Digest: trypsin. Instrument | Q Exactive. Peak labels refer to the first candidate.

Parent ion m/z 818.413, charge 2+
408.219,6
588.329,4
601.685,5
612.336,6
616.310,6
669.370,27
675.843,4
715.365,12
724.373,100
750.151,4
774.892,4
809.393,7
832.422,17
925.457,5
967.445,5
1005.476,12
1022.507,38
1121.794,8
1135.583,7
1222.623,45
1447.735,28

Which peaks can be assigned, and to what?
y5 612.336, y6 669.370, y7 832.422, y8 1022.507, y9 1135.583, y10 1222.623, y11^2 675.843, y12 1447.735, y12^2 724.373, y13^2 774.892, b8 967.445, y8-NH3 1005.476, y12-H2O^2 715.365, precursor-H2O^2 809.393, int(PQSIW(kyn)) 616.310

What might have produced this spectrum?
STPQSIW(kyn)YGPDRPK
Confidence: strong

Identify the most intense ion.
mz=724.373; ion=y12^2; description=the last 12 residues (PQSIWYGPDRPK), charge 2+

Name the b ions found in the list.
b8.

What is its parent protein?
Chlorophyll a-b binding protein 2.4, chloroplastic (LHCB2.4, Q9XF87), residues 44 to 57 (shared; other genes: 8).

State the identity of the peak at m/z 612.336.
The identity of the m/z 612.336 peak is y5: the last 5 residues (PDRPK), charge 1+.